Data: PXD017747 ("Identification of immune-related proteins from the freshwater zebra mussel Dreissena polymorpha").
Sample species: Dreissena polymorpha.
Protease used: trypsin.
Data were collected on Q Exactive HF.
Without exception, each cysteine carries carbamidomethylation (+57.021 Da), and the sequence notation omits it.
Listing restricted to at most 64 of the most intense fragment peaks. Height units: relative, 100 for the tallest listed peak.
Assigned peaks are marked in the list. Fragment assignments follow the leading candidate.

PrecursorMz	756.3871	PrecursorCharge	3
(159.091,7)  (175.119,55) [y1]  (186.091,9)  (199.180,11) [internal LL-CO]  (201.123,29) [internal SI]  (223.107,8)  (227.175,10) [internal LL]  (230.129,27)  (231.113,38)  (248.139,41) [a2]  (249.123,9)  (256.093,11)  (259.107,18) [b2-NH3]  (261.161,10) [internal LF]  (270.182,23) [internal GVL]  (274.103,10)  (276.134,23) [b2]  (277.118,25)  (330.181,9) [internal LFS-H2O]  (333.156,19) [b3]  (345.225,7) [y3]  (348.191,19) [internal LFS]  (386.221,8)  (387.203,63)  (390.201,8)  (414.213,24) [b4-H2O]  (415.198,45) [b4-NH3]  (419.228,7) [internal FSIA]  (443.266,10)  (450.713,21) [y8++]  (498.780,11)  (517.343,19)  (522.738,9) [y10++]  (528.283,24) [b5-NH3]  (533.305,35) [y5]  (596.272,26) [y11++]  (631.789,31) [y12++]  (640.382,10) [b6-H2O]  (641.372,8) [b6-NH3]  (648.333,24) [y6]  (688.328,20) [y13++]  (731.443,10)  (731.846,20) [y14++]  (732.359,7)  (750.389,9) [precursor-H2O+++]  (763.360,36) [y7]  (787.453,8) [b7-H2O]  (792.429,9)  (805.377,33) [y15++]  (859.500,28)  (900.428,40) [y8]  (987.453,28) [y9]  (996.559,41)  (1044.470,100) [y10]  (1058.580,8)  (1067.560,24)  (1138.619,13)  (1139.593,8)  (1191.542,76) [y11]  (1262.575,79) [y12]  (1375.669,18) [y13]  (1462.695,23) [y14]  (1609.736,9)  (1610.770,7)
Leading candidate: QFGVLLFSIAFGSHDDTSGLR (prob. 99%)
Mods: none; Monoisotopic mass: 2266.1382 Da; Matched intensity: 71%; Bond coverage: 15 of 20; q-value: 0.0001; Protein: Uncharacterized protein (DPMN_154730, A0A9D4FLN7); Species: Dreissena polymorpha; Measured neutral mass: 2266.139 Da; Residues whose order the peaks leave open: Q1-F2, V4-L6, T17-S18, G19-L20